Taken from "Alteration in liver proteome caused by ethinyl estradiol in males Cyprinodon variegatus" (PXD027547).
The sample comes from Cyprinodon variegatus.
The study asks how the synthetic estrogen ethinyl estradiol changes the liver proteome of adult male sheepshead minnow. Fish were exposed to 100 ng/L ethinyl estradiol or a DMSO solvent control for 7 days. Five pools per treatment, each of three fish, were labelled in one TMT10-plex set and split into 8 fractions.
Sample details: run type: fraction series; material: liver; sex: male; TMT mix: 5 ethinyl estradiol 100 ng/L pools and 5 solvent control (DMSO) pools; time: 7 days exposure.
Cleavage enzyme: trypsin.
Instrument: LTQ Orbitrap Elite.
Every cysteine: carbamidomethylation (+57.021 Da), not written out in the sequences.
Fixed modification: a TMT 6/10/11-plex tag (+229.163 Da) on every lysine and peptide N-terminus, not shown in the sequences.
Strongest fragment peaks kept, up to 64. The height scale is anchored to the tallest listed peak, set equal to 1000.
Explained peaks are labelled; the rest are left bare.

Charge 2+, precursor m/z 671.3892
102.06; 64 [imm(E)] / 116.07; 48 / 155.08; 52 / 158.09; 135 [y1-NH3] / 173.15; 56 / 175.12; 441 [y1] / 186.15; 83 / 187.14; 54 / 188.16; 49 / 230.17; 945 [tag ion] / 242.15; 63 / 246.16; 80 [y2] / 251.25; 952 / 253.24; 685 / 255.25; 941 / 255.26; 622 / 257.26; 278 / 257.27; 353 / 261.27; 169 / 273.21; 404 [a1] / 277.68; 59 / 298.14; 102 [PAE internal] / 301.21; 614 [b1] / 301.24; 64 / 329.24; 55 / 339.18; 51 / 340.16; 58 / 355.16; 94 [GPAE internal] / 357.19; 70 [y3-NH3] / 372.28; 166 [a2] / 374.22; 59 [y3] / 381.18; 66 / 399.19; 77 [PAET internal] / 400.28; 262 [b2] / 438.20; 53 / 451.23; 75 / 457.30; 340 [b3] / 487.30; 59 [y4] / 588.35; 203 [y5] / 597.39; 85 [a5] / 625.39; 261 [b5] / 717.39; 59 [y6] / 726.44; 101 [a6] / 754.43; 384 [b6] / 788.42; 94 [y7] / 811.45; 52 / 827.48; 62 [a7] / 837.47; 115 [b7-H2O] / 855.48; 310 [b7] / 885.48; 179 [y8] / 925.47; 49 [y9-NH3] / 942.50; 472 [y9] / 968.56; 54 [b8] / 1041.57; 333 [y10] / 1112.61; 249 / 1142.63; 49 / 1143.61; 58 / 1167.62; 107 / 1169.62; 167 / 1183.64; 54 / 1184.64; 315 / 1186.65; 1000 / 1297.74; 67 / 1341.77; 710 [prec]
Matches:
- AVGPAETIQAR [confident]
Elemental formula: C55[13C]4H101N16[15N]O18; Monoisotopic mass: 1340.7615 Da; Precursor error: +1.7 ppm; Matched intensity: 51%; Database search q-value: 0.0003; From protein: Probable imidazolonepropionase (A0A3Q2FY18); Location: 52-62; Species: Cyprinodon variegatus; Measured neutral mass: 1340.764 Da; Order not fixed by the main ion series: none